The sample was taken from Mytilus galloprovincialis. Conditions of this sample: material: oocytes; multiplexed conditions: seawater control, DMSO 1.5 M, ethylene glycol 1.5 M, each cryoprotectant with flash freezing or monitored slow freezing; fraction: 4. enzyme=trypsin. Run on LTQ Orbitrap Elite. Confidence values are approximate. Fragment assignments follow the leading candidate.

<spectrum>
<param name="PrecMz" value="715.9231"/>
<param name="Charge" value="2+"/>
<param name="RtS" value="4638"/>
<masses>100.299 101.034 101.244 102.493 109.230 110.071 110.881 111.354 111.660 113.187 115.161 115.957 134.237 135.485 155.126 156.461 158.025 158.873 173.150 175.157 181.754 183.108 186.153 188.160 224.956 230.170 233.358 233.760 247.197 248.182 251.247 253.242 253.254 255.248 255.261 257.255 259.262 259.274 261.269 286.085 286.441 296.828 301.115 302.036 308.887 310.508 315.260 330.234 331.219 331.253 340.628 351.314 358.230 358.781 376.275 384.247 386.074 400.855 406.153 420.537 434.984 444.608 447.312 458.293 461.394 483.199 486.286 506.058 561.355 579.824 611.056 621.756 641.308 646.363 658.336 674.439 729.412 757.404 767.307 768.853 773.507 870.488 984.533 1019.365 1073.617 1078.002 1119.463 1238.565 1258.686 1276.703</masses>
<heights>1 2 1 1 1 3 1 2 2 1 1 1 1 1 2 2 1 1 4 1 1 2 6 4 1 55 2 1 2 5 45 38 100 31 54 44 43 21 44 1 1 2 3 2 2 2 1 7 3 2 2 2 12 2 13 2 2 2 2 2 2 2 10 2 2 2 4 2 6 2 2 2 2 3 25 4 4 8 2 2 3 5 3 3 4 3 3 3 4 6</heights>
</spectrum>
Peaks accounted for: whole tag (230.170), b4 (658.336), y1 (376.275), b1 (358.230), y2 (447.312), b5 (757.404), a1 (330.234), y3 (561.355), b6 (870.488), y4 (674.439), b2 (486.286), a5 (729.412), y8 (1073.617), y5 (773.507), b7 (984.533), a2 (458.293), b4-NH3 (641.308)
Best candidate: [TMT6plex]-QQGDVLNAK[TMT6plex] 90%
PTMs: a TMT 6/10/11-plex tag on the N-terminus and a TMT 6/10/11-plex tag on K9
Chemical formula: C56[13C]8H109N15[15N]2O19
Mass error: +1.5 ppm
Matched intensity: 23%
Cleavages seen: 7 of 8
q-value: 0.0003
Taxon: Mytilus galloprovincialis
Precursor neutral mass: 1429.832 Da